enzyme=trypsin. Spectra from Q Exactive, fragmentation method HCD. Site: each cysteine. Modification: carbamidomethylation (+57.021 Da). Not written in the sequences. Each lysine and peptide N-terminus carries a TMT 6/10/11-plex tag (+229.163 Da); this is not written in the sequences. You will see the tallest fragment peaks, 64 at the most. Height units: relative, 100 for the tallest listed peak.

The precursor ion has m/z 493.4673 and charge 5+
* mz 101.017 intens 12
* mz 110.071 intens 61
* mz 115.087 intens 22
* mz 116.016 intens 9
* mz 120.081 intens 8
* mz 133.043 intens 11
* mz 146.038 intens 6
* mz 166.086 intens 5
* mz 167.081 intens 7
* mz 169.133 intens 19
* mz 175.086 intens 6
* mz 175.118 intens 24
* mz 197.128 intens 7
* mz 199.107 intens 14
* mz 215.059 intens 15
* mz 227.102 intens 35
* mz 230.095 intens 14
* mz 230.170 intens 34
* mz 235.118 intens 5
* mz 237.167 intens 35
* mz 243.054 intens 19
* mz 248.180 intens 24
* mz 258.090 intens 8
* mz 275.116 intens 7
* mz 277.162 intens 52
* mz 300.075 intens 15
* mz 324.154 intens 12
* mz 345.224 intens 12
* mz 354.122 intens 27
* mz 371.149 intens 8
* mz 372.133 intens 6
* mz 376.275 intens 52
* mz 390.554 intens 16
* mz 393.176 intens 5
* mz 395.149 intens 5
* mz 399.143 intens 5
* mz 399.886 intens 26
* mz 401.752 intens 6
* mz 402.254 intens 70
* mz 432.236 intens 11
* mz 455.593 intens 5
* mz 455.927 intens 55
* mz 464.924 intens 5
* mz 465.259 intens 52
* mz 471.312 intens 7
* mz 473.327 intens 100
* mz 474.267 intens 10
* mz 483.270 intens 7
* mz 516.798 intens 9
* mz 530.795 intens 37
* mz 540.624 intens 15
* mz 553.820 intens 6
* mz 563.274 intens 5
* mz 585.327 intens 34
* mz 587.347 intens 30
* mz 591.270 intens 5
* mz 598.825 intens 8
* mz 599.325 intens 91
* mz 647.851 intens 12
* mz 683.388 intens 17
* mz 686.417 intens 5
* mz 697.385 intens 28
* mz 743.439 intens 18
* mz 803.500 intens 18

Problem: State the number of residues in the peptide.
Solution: Number of residues: 15.

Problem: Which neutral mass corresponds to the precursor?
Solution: 2462.300 Da; that is (m/z − 1.00728) times 5.

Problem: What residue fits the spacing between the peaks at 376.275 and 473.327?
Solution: A difference of 97.052 is observed; it matches proline (P), residue mass 97.053.

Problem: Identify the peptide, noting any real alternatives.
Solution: TKDPCHPVPEPCNPK [confident, 99%]

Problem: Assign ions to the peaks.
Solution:
m/z 376.275: y1
m/z 473.327: y2
m/z 237.167: y2^2
m/z 803.500: b3
m/z 402.254: b3^2
m/z 530.795: b5^2
m/z 599.325: b6^2
m/z 399.886: b6^3
m/z 647.851: b7^2
m/z 432.236: b7^3
m/z 697.385: b8^2
m/z 465.259: b8^3
m/z 540.624: b10^3
m/z 169.133: int PV-28
m/z 197.128: int PV
m/z 199.107: int PE-28
m/z 227.102: int PE
m/z 230.095: int PC-28
m/z 235.118: int HP
m/z 258.090: int PC
m/z 324.154: int PEP
m/z 372.133: int PCN
m/z 395.149: int PCH
m/z 591.270: int PCHPV
m/z 110.071: imm(H)
m/z 133.043: imm(C(cam))
m/z 230.170: cleaved tag

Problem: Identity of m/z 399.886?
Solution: Peak at m/z 399.886, assigned b6^3: the first 6 residues (TKDPCH), charge 3+.

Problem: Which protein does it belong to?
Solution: Cornifin-A (Sprr1a, Q62266), residues 37 to 51.